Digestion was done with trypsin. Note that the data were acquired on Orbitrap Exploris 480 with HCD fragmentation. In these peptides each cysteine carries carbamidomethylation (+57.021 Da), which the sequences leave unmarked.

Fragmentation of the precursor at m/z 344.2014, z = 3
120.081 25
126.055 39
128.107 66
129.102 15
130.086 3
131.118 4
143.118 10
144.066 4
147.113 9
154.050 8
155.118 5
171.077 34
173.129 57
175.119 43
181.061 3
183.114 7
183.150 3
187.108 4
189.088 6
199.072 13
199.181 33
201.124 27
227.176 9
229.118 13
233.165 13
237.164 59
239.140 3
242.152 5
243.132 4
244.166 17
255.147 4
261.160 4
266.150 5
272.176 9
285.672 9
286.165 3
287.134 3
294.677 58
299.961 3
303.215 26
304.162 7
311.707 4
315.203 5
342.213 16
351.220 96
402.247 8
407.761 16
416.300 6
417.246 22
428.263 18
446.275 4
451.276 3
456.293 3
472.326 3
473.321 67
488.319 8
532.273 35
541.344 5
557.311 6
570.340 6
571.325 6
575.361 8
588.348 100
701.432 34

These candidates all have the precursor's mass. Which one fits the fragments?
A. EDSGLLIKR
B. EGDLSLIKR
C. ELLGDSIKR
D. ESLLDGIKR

Option D, ESLLDGIKR. How many b and y ions match? 4 for A, 4 for B, 5 for C and 11 for D.

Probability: 99%
Fragment assignments: 588.348 y5, 351.220 y6++, 473.321 y4, 237.164 y4++, 294.677 y5++, 173.129 int(SL-CO), 175.119 y1, 701.432 y6, 199.181 int(LL-CO), 201.124 int(SL), 303.215 y2, 407.761 y7++, 342.213 y6-H2O++, 199.072 b2-H2O, 229.118 int(LD), 272.176 y7+++, 285.672 y5-H2O++, 227.176 int(LL), 183.114 int(SL-H2O), 189.088 a2, 570.340 y5-H2O, 416.300 y3, 571.325 y5-NH3, 456.293 y4-NH3, 286.165 y5-NH3++, 451.276 y8++